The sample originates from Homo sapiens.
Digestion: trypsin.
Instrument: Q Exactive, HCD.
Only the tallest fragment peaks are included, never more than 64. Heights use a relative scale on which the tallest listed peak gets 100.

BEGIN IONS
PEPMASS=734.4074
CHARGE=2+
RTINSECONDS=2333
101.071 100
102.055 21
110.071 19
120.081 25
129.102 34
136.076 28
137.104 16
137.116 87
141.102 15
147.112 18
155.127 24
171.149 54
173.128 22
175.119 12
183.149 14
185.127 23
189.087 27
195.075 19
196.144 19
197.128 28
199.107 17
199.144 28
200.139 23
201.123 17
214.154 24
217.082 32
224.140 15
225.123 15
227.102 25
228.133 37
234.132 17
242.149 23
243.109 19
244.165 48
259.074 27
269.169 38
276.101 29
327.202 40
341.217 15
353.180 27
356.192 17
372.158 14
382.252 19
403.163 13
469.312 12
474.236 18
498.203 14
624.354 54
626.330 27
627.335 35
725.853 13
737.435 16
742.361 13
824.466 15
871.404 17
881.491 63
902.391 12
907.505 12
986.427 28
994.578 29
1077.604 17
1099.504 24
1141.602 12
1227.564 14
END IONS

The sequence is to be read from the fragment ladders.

The precursor is at m/z 734.4074, its charge is 2+, and its neutral mass is 1466.800 Da.

y series, read from the C-terminus, starting from water plus a proton (19.018):
y1 155.127: +136.109 = K(+8.01)
y2 269.169: +114.042 = N
y3 382.252: +113.083 = L/I
y(n) 624.354: +242.102 = perhaps N + Q (order unknown)
y(n) 737.435: +113.081 = L/I
y(n) 824.466: +87.031 = S
y(n) 881.491: +57.025 = G
y(n) 994.578: +113.087 = L/I
y(n) 1141.602: +147.024 = M(+15.99)
Difference between MH+ and the last y ion: 326.21 = unidentified residues

Reading the b ions from the N-terminus, with a proton (1.007) as the start:
b2 199.144: +198.137 = maybe V + V
b3 327.202: +128.058 = Q
b4 474.236: +147.034 = M(+15.99)

These steps get as far as (198.137 Da)QM[Oxidation]LGSL(242.102 Da)LNK[Label:13C(6)15N(2)], leaving the gaps open. L stands for leucine or isoleucine, which have the same mass.

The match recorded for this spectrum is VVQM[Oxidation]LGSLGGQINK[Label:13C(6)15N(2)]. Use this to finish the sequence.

198.137 Da is VV, whose residues add up to 198.137.
242.102 Da is GGQ, whose residues add up to 242.102.
The whole peptide comes to 1466.801 Da, against 1466.800 measured.

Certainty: 99%
Fragment matches: Imm-Q (101.071); y1-18 (137.116); y1 (155.127); a2 (171.149); b2 (199.144); int. LGG (228.133); int. GGQ (243.109); y2 (269.169); b3 (327.202); int. QIN (356.192); y3 (382.252); b4 (474.236); y6 (624.354); b6-18 (626.330); y7 (737.435); y8 (824.466); y9 (881.491); y10 (994.578); y11-64 (1077.604); y11 (1141.602)